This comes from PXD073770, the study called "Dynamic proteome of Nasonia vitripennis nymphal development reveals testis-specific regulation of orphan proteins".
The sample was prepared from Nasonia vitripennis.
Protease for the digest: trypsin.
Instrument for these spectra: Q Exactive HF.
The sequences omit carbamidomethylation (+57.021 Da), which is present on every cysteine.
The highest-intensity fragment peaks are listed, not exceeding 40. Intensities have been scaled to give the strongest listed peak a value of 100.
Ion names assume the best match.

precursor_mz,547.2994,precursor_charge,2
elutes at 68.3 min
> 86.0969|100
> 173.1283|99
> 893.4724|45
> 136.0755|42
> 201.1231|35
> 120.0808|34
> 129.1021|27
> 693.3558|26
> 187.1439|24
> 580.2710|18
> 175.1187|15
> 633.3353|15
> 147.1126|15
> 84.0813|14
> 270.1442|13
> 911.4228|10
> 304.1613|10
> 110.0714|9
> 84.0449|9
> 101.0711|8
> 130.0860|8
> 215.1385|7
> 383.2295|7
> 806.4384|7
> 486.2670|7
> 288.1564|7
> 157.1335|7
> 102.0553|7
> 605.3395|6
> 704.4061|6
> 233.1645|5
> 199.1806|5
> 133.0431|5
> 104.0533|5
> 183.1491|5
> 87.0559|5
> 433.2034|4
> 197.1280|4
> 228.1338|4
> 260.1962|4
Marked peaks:
175.1187 → y1
304.1613 → y2
433.2034 → y3
580.2710 → y4
693.3558 → y5
806.4384 → y6
893.4724 → y7
201.1231 → b2
288.1564 → b3
270.1442 → b3-H2O
383.2295 → b4-H2O
173.1283 → a2
84.0449 → Imm-E-H2O
86.0969 → Imm-L/I
102.0553 → Imm-E
120.0808 → Imm-F
Leading candidate: SISILFEER (0.99)
Monoisotopic mass: 1092.5815 Da; Matched intensity: 64%; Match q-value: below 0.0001; Order taken from the database: S1-I2